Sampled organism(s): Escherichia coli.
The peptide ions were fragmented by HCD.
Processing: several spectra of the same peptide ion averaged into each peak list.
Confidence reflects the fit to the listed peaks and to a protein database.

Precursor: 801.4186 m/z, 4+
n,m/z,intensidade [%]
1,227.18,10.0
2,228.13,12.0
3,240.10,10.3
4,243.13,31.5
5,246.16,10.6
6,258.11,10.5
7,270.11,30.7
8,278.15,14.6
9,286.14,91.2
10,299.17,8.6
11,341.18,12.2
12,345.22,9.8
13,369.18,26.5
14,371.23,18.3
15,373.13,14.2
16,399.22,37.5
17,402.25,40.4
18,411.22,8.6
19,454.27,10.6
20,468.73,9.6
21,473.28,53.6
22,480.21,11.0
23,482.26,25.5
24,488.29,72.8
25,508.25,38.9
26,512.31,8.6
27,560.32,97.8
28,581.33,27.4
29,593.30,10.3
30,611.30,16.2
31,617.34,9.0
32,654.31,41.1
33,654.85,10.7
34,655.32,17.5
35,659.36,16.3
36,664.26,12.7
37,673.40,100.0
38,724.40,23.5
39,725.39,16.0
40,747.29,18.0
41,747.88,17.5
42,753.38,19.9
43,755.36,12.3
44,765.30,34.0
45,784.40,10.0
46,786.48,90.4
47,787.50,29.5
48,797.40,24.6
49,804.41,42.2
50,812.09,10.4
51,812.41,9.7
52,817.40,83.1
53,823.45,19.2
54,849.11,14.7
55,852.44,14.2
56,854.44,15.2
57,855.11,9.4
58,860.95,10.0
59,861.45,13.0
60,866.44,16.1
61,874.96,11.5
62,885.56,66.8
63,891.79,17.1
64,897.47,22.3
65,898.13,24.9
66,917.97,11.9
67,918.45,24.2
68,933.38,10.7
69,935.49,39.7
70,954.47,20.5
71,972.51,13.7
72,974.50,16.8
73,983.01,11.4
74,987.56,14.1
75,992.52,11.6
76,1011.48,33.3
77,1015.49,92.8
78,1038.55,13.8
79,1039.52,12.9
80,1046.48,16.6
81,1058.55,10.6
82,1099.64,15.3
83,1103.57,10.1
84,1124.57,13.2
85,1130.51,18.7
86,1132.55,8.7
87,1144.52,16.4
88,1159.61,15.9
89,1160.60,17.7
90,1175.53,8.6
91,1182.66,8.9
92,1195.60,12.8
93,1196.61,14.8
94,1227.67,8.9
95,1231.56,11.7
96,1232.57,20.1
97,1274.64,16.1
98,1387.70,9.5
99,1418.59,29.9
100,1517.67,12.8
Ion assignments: 246.16 y2 +AR | 817.40 y8 | 954.47 y9 +H | 1011.48 y10 +G | 1124.57 y11 +L | 1195.60 y12 +A | 654.85 y13²⁺ +I | 804.41 y17²⁺ | 860.95 y18²⁺ +L | 1103.57 y22²⁺ | 812.09 y24³⁺ +ID | 935.49 y27³⁺ +IEQ | 286.14 b3 +DLG | 399.22 b4 +L | 512.31 b5 +I | 468.73 y9-H2O²⁺ | 852.44 y18-NH3²⁺ | 874.96 b16-H2O²⁺ | 371.23 a4 | 299.17 int. GGAI | 861.45 y18²⁺ 13C | 1196.61 y12 13C
Interpretation: DLGLIEQIDEKIN(+0.98)LNGGAIALGHPLGC(+57.02)SGAR
How sure: moderate
Also possible: DLGLIEQIDEKINLN(+0.98)GGAIALGHPLGC(+57.02)SGAR [very weak]; DLGLIEQ(+0.98)IDEKINLNGGAIALGHPLGC(+57.02)SGAR [very weak]
Source protein: 3-ketoacyl-CoA thiolase FadA (fadA, P21151)
Protein positions: 321-351
Species: Escherichia coli